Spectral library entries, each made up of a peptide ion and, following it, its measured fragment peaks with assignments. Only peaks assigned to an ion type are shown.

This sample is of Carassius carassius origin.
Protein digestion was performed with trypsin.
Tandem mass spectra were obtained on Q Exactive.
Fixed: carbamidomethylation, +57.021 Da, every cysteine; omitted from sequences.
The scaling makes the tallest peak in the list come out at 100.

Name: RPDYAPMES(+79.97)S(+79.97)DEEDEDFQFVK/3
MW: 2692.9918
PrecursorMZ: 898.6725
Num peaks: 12
246.180 6 y_2
254.158 9 b_2
369.193 8 b_3
393.248 9 y_3
575.292 10 a_5
603.293 100 b_5
668.387 11 y_5
783.397 16 y_6
831.385 64 b_7
912.442 20 y_7
960.422 20 b_8
1027.480 19 y_8
Certainty: firm, 99%

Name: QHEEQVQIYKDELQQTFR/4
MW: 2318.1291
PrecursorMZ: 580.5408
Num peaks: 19
175.119 16 y_1
248.115 11 b_2-18
249.098 12 b_2-17
292.165 14 int. YK
322.191 19 y_2
405.214 22 int. QIY
423.231 25 y_3
506.202 16 b_4-18
551.291 100 y_4
635.242 74 b_5-17
652.272 66 b_5
679.352 53 y_5
751.330 22 b_6
776.394 30 y_12-17^2
784.896 23 y_12^2
862.383 21 b_7-17
1036.512 43 y_8
1327.665 67 y_10
1440.748 53 y_11
Certainty: firm, 99%